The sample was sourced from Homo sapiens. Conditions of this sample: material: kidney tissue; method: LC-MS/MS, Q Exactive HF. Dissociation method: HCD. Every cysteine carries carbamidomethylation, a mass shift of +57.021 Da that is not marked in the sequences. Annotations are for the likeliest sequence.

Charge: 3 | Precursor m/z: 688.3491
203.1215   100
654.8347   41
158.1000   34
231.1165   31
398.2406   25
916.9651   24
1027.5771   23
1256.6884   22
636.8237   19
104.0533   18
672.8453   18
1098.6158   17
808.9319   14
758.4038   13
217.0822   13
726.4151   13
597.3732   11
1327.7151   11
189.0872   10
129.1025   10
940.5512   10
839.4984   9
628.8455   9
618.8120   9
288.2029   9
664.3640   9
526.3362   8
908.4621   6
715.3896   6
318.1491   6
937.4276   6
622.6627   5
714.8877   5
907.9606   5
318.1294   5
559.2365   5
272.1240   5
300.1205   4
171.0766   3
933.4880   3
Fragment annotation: {"y4": 398.2406, "y5 +K": 526.3362, "y6 +A": 597.3732, "y7 +E": 726.4151, "y8 +L": 839.4984, "y9 +T": 940.5512, "y10 +S": 1027.5771, "y11 +A": 1098.6158, "y13 +GT": 1256.6884, "y13(2+)": 628.8455, "y14 +A": 1327.7151, "y14(2+)": 664.3640, "y15(2+) +T": 714.8877, "y16(2+) +S": 758.4038, "y17(2+) +T": 808.9319, "y19(2+) +SE": 916.9651, "b2 +MV": 231.1165, "b3 +S": 318.1491, "y1-H2O": 129.1025, "y19-H2O(2+)": 907.9606, "a2": 203.1215, "TS-H2O internal": 171.0766, "TS internal": 189.0872, "SE internal": 217.0822, "SET-H2O internal": 300.1205, "SET internal": 318.1294, "immonium M": 104.0533, "y15(2+) iso1": 715.3896, "y19-H2O(2+) iso1": 908.4621}
Assignment: MVSETSTAGTASTLEAKPGPK [0.99]
Modifications: none
Elemental formula: C86H147N23O33S
Calculated monoisotopic mass: 2062.0252 Da
Precursor error: +0.1 ppm
Share of listed intensity explained: 74%
Backbone bonds with an ion: 15 of 20
Source protein: Pleckstrin homology domain-containing family A member 7 (PLEKHA7, Q6IQ23)
Residues: 119-139
Species: Homo sapiens
Order taken from the database: M1-V2, G9-T10, P18-K21